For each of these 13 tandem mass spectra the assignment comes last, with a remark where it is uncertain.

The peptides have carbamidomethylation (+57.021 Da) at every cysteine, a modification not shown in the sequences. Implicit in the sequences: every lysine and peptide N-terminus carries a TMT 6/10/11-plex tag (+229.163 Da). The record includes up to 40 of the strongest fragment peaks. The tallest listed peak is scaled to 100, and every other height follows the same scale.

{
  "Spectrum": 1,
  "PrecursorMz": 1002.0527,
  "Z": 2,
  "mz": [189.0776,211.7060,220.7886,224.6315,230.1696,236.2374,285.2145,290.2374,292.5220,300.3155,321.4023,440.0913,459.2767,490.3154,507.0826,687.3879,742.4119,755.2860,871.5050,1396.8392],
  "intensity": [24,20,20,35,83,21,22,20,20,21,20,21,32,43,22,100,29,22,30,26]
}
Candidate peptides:
1. QTLDALNYLHDNK (90%)
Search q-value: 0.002 | Precursor neutral mass: 2002.091 Da | Residues whose order the peaks leave open: Q1-T2, L3-D4, A5-L6, N7-L9, H10-D11, N12-K13
Matched peaks: y2 490.32, y4 742.41, b2 459.28, b4 687.39, b6 871.51, whole tag 230.17

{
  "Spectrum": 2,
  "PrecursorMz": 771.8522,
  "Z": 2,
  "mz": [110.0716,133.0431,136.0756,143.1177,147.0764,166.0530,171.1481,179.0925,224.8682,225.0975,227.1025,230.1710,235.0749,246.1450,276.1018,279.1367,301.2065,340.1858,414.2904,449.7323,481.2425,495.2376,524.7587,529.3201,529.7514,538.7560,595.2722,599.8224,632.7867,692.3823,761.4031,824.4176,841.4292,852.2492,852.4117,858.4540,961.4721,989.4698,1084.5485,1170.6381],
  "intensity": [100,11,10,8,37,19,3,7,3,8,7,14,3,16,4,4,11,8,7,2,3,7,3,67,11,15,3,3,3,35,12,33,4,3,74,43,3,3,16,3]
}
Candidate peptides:
1. ALDYCHSMGIM(ox) (99%)
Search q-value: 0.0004 | Precursor neutral mass: 1541.690 Da | Peptide ends: one end was not made by the enzyme | Residues whose order the peaks leave open: M8-G9
Matched peaks: y1 166.05, y2 279.14, b1 301.21, b2 414.29, b3 529.32, b4 692.38, b5 852.41, b6 989.47, b6++ 495.24, b7++ 538.76, b9++ 632.79, b7-H2O++ 529.75, b8-H2O++ 595.27, a5 824.42, a6 961.47, int(HS) 225.10, int(SMG) 276.10, imm. H 110.07, imm. C(cam) 133.04, imm. Y 136.08, whole tag 230.17

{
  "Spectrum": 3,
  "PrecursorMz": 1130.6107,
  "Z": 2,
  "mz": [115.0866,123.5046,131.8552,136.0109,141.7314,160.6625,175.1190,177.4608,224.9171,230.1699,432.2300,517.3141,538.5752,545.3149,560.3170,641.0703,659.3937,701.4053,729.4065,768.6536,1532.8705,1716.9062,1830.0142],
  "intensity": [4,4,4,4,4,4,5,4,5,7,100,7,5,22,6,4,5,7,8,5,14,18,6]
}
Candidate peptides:
1. SDLPSPQGSNYLIVLGSQR (90%)
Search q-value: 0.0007 | Precursor neutral mass: 2259.207 Da | Peptide ends: one end was not made by the enzyme | Residues whose order the peaks leave open: S1-D2, P4-S5, P6-I13, L15-Q18
Matched peaks: y1 175.12, y5 560.32, y6 659.39, b2 432.23, b3 545.31, b5 729.41, a3 517.31, a5 701.41, whole tag 230.17

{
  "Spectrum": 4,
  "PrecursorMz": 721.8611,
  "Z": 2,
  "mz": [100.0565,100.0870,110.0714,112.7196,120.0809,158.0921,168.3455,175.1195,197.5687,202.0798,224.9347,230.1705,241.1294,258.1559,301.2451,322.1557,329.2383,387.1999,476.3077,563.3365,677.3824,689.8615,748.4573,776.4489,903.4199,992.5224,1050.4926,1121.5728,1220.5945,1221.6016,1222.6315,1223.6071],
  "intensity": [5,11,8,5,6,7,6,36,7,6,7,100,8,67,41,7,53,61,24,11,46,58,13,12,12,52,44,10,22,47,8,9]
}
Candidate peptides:
1. VFSNVTDEM(ox)R (99%)
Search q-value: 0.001 | Precursor neutral mass: 1441.708 Da | Peptide ends: one end was not made by the enzyme | Residues whose order the peaks leave open: T6-D7
Matched peaks: y1 175.12, y2 322.16, b1 329.24, b2 476.31, b3 563.34, b4 677.38, b5 776.45, b7 992.52, b8 1121.57, y1-NH3 158.09, y2-CH4SO 258.16, y3-CH4SO 387.20, y8-CH4SO 903.42, y9-CH4SO 1050.49, a1 301.25, a5 748.46, p-CH4SO++ 689.86, imm. F 120.08, whole tag 230.17

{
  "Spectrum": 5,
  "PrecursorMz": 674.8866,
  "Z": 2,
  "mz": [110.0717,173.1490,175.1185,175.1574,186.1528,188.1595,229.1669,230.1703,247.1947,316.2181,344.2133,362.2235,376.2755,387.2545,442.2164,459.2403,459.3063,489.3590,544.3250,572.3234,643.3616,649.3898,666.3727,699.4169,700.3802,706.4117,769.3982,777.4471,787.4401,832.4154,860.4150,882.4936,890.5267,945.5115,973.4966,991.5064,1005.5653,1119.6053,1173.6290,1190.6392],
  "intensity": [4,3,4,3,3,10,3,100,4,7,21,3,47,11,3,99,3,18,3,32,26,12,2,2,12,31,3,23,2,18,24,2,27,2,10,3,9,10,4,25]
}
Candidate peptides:
1. NDLAGCIK (99%)
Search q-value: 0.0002 | Precursor neutral mass: 1347.759 Da | Peptide ends: one end was not made by the enzyme | Residues whose order the peaks leave open: none
Matched peaks: y1 376.28, y2 489.36, y3 649.39, y4 706.41, y5 777.45, y6 890.53, y7 1005.57, b1 344.21, b2 459.24, b3 572.32, b4 643.36, b5 700.38, b6 860.42, b7 973.50, b2-NH3 442.22, a1 316.22, a3 544.33, a6 832.42, p-NH3++ 666.37, whole tag 230.17

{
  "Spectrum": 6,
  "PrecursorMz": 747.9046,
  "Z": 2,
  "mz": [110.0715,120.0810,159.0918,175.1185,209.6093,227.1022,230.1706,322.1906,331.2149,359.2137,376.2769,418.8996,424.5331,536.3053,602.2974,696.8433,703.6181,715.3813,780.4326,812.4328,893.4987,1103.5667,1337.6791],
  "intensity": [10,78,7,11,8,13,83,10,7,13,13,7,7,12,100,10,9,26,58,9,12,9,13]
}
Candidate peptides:
1. EQDLPFCK (99%)
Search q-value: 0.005 | Precursor neutral mass: 1493.795 Da | Peptide ends: one end was not made by the enzyme | Residues whose order the peaks leave open: Q2-D3
Matched peaks: y1 376.28, y2 536.31, y4 780.43, y5 893.50, b1 359.21, b3 602.30, b4 715.38, b5 812.43, a1 331.21, imm. F 120.08, whole tag 230.17

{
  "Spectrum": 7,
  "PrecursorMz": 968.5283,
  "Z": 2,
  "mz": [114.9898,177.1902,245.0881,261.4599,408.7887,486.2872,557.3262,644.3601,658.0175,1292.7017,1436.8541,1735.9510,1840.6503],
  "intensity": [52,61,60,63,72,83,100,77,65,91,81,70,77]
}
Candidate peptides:
1. GAQASPPPIAPYPSPTR (60%)
2. another sequence or form (40%)
Precursor neutral mass: 1935.042 Da
Matched peaks: y12 1292.70, b3 486.29, b4 557.33, b5 644.36

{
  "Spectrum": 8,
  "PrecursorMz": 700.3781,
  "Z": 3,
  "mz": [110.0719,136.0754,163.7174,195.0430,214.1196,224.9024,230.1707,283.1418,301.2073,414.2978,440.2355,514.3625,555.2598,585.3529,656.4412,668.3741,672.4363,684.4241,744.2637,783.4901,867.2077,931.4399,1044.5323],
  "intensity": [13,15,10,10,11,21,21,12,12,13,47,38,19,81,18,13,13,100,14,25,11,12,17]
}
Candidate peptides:
1. AVAGGVVNSALYNVDAGHR (90%)
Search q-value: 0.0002 | Precursor neutral mass: 2098.112 Da | Peptide ends: one end was not made by the enzyme | Residues whose order the peaks leave open: V2-G5, N8-A10, Y12-V14, A16-R19
Matched peaks: y4 440.24, y5 555.26, y8 931.44, y9 1044.53, b1 301.21, b5 585.35, b6 684.42, b7 783.49, int(VN) 214.12, imm. H 110.07, imm. Y 136.08, whole tag 230.17

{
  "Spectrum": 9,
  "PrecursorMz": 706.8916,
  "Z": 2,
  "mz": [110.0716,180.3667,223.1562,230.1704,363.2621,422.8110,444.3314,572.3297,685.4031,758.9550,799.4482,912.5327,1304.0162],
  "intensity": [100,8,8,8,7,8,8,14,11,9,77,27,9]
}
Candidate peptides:
1. NVELNIHLTM (75%)
2. another sequence or form (25%)
Precursor neutral mass: 1411.769 Da
Matched peaks: b3 572.33, b4 685.40, b5 799.45, b6 912.53, imm. H 110.07, whole tag 230.17

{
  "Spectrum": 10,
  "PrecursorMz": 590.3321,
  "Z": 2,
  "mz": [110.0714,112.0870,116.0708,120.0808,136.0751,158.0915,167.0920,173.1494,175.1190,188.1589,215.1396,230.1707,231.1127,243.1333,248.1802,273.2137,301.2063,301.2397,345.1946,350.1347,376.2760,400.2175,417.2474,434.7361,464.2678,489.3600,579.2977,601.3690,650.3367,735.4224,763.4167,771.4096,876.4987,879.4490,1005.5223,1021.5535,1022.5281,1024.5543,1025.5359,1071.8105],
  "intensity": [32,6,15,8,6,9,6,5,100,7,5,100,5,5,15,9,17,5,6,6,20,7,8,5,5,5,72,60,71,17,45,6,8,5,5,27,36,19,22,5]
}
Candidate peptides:
1. AYDAILER (99%)
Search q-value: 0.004 | Precursor neutral mass: 1178.650 Da | Peptide ends: one end was not made by the enzyme | Residues whose order the peaks leave open: none
Matched peaks: y1 175.12, y3 417.25, y5 601.37, y7 879.45, b1 301.21, b2 464.27, b3 579.30, b4 650.34, b5 763.42, b6 876.50, y1-NH3 158.09, y3-NH3 400.22, a1 273.21, a5 735.42, int(LE-CO) 215.14, int(LE) 243.13, int(YDA) 350.13, imm. R-NH3 112.09, imm. Y 136.08, whole tag 230.17

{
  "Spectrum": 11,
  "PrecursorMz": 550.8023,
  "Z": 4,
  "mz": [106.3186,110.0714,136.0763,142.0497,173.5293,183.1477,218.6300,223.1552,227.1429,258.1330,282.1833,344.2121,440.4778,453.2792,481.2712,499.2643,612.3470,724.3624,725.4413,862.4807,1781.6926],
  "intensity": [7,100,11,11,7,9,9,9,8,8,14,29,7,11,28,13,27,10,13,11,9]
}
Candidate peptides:
1. NHQDPLAVAYHLIID(-h2o)NR (35%)
2. another sequence or form (65%)
Precursor neutral mass: 2199.180 Da
Matched peaks: y4 499.26, y5 612.35, y6 725.44, y7 862.48, b1 344.21, b2 481.27, b4 724.36, a2 453.28, int(PLA) 282.18, imm. H 110.07, imm. Y 136.08

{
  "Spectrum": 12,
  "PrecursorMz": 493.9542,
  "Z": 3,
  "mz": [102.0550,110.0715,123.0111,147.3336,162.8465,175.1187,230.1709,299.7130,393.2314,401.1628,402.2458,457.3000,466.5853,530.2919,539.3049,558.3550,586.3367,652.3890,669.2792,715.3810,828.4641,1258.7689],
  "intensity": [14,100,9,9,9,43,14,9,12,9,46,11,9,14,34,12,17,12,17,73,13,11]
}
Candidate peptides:
1. NLQ(deam)EILHGAVR (95%)
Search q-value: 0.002 | Precursor neutral mass: 1478.841 Da | Residues whose order the peaks leave open: N1-L2, G8-V10
Matched peaks: y1 175.12, y4 402.25, y5 539.30, y6 652.39, b2 457.30, b3 586.34, b4 715.38, b5 828.46, imm. E 102.06, imm. H 110.07, whole tag 230.17

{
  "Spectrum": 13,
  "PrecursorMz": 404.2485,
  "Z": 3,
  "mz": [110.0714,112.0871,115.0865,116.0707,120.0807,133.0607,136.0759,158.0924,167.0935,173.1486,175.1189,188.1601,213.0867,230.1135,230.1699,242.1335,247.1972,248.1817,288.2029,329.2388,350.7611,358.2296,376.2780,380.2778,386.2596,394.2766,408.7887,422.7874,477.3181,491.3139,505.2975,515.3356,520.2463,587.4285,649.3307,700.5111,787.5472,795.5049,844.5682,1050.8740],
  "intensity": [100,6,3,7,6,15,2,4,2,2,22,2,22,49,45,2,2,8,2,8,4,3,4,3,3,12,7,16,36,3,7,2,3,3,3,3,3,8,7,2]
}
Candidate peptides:
1. KLSGHPN (98%)
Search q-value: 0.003 | Precursor neutral mass: 1209.724 Da | Peptide ends: one end was not made by the enzyme | Residues whose order the peaks leave open: none
Matched peaks: y1 133.06, y2 230.11, b1 587.43, b2 700.51, b2++ 350.76, b3 787.55, b3++ 394.28, b4 844.57, b4++ 422.79, b5++ 491.31, y2-NH3 213.09, imm. H 110.07, whole tag 230.17

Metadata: The sample is from Homo sapiens. Lysate mix (HEK293, K-562, placenta, HepG2) incubated with kinobeads and inhibitor dose series (30 uM start, 5-fold dilution); TMT labelled, no offline fractionation, Orbitrap LC-MS/MS. Protein digestion was performed with trypsin.